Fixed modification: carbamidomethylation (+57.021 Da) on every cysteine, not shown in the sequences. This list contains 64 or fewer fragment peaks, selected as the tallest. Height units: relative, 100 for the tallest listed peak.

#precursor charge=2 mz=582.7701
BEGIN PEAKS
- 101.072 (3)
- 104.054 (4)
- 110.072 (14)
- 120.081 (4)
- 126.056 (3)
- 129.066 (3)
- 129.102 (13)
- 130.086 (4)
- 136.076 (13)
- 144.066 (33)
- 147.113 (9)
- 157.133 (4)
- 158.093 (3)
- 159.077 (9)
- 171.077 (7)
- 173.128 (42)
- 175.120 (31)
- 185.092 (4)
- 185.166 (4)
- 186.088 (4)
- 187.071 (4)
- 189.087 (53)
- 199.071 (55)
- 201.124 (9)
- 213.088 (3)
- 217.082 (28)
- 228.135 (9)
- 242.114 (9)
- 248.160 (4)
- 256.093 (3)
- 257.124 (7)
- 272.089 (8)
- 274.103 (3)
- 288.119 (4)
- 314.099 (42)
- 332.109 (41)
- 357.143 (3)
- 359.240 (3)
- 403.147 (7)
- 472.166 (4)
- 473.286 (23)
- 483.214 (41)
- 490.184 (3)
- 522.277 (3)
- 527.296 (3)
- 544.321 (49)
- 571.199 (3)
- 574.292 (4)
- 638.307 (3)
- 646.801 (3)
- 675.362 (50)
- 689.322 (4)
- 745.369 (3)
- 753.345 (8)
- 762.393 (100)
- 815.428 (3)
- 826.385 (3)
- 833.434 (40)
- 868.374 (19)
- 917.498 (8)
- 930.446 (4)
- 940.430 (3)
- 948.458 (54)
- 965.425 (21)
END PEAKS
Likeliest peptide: DTDASMANALR, 99%
Mods: none
Elemental formula: C45H77N15O19S
Matched intensity: 66%
Bond coverage: 8 of 10
Assignments: 175.120 y1; 359.240 y3; 473.286 y4; 544.321 y5; 675.362 y6; 762.393 y7; 833.434 y8; 948.458 y9; 217.082 b2; 332.109 b3; 403.147 b4; 490.184 b5; 158.093 y1-NH3; 527.296 y5-NH3; 745.369 y7-NH3; 815.428 y8-H2O; 930.446 y9-H2O; 199.071 b2-H2O; 314.099 b3-H2O; 472.166 b5-H2O; 189.087 a2; 159.077 internal AS; 186.088 internal AN; 187.071 internal DA; 256.093 internal DAS-H2O; 257.124 internal ANA; 274.103 internal DAS; 288.119 internal TDA; 104.054 imm M
Probable co-eluting peptide: VQIVQQINHDGEVNR (3+), giving 228.135 b2; 574.292 y5; 689.322 y6; 826.385 y7; 940.430 y8

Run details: The peptides come from proteins digested with trypsin. MS/MS acquired on Q Exactive.